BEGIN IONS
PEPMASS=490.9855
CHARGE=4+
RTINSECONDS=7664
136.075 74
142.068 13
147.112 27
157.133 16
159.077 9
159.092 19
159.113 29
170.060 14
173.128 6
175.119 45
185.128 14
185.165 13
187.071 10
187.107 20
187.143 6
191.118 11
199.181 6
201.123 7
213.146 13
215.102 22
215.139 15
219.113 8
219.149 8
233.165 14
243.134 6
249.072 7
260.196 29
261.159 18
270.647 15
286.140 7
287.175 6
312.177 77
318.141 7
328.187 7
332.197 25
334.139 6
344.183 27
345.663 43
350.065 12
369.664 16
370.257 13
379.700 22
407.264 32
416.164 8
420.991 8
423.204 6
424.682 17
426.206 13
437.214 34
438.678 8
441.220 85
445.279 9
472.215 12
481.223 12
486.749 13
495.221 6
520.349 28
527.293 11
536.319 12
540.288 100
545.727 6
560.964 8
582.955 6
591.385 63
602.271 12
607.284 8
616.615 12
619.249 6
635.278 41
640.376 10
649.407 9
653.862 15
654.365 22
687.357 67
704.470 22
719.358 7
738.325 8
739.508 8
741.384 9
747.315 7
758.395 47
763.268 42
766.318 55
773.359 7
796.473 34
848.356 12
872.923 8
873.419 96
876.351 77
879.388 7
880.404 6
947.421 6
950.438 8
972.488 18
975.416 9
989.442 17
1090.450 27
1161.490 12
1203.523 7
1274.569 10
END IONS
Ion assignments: 873.419: y8; 136.075: imm(Y); 687.357: y6; 758.395: y7; 437.214: y8^2; 147.112: y1; 344.183: y6^2; 379.700: y7^2; 741.384: y7-NH3; 1203.523: b10
ID: [+42.0106]-YGPQTQLEEDAITPNDK, probability 0.85; none of these, probability 0.15
Mods: acetylation on the N-terminus | Theoretical neutral mass: 1959.9062 Da | Share of listed intensity explained: 20% | Bonds covered: 4 of 16 | From protein: Probable tRNA (uracil-O(2)-)-methyltransferase (TRMT44, Q8IYL2) | Observed mass: 1959.913 Da

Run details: The study covers Homo sapiens and Mus musculus. Protein cleavage by trypsin. What were the spectra measured on? Q Exactive.